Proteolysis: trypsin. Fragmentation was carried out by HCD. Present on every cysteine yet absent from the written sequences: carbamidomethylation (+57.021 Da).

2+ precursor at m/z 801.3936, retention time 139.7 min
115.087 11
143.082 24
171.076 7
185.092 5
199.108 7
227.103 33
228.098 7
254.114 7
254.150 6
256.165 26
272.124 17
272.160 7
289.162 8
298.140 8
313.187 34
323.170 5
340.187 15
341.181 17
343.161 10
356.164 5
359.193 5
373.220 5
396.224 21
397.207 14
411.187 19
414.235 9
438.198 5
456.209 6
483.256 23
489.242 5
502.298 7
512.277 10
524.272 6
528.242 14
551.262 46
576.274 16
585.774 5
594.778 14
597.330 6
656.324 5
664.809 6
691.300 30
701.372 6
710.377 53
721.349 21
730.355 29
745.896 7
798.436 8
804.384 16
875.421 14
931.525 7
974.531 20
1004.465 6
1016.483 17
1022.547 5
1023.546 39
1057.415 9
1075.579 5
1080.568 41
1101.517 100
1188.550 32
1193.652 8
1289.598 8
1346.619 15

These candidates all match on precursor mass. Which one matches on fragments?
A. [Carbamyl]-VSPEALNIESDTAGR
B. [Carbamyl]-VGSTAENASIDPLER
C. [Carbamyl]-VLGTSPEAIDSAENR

C
How many b and y ions match? 3 for A, 2 for B and 18 for C.

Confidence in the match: very high, 99%
What each peak is: y2 289.162, y4 489.242, y5 576.274, y6 691.300, y7 804.384, y8 875.421, y9 1004.465, y10 1101.517, y10(2+) 551.262, y11 1188.550, y11(2+) 594.778, y12 1289.598, y13 1346.619, y14(2+) 730.355, b1 143.082, b2 256.165, b3 313.187, b4 414.235, y11-H2O(2+) 585.774, y13-H2O(2+) 664.809, y14-H2O(2+) 721.349, b4-H2O 396.224, b5-H2O 483.256, a1 115.087, internal SP 185.092, internal PE-CO 199.108, internal PE 227.103, internal LGT-H2O 254.150, internal LGT 272.160, internal PEA 298.140, internal GTSP 343.161, internal LGTS 359.193